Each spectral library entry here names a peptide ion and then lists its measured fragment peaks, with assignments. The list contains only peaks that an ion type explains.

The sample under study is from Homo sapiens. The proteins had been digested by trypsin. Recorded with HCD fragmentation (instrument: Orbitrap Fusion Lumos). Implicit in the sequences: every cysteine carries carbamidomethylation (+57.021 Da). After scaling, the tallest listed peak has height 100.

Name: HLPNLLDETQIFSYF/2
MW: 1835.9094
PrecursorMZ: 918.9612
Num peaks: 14
120.081 50 F immonium
136.076 100 Y immonium
251.151 25 b2
329.150 41 y2
508.263 27 b9-H2O²⁺
572.294 16 b10-H2O²⁺
688.415 32 b6
803.440 22 b7
932.482 30 b8
1143.581 19 b10-H2O
1161.588 89 b10
1274.672 51 b11
1421.743 20 b12
1490.757 25 b13-H2O
Confidence: high

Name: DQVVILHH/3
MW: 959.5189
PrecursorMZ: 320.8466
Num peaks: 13
84.045 15 Q-NH3 immonium
86.097 100 L/I immonium
88.039 39 a1
110.071 56 H immonium
156.077 67 y1
227.066 7 b2-NH3
244.093 32 b2
275.126 45 y2-H2O
293.136 18 y2
343.162 10 b3
364.235 16 internal ILH
406.220 19 y3
519.304 12 y4
Confidence: high